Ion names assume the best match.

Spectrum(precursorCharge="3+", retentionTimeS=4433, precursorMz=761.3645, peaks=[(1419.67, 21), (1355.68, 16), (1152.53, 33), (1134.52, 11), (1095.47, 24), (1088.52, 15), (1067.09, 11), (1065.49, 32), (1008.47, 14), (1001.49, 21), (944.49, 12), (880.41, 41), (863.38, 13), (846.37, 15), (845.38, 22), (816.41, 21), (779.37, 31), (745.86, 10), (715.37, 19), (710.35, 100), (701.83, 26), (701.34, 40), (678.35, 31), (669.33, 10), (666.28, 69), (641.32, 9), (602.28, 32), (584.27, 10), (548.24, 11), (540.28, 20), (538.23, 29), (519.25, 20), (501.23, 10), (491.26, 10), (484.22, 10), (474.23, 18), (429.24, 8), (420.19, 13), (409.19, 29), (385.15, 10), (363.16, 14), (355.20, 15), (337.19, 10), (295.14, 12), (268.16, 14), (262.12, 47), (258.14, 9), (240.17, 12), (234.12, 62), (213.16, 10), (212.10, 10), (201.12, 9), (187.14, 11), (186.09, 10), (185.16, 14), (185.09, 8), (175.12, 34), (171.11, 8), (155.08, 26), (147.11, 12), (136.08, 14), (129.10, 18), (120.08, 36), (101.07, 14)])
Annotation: {"y1": 175.12, "y3": 409.19, "y4": 538.23, "y5": 666.28, "y6": 779.37, "y7": 880.41, "y8": 1008.47, "y9": 1065.49, "y10": 1152.53, "y13": 1419.67, "y13++": 710.35, "y14++": 745.86, "b2": 262.12, "b3": 363.16, "b4": 420.19, "b5": 519.25, "b9": 863.38, "y5-CH4SO": 602.28, "y6-CH4SO": 715.37, "y7-CH4SO": 816.41, "y10-H2O": 1134.52, "y13-CH4SO++": 678.35, "y13-H2O++": 701.34, "y13-NH3++": 701.83, "b9-H2O": 845.38, "b9-NH3": 846.37, "a2": 234.12, "a5": 491.26, "internal PG": 155.08, "internal VA": 171.11, "internal GQ": 186.09, "internal LS": 201.12, "internal TGV": 258.14, "internal PGL": 268.16, "internal PGLS": 355.20, "internal PGLSGQ": 540.28, "imm(Q)": 101.07, "imm(F)": 120.08}
Putative peptide: NFTGVADSAPGLSGQTIQESM[+15.9949]R (high, 99%)
Mods: oxidation on M21; Mass error: +3.2 ppm; Cleavages seen: 15 of 21; Protein's organism: Marchantia polymorpha; Precursor neutral mass: 2281.072 Da; Order not shown by the fragments: N1-F2, A6-S8, P10-L12, S20-M21

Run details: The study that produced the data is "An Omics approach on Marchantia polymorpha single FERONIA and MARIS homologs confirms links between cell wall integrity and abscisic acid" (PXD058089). The sample is from Marchantia polymorpha. Conditions of this sample: run type: fraction series; material: thallus with rhizoids; pooled conditions: Tak-1, Tak-2, Mpfer-1, Mpmri-1; extract: strong cation exchange fractionation; fraction: SCX fraction 6. Proteins were subjected to digestion with trypsin. Acquisition: HCD on Q Exactive Plus.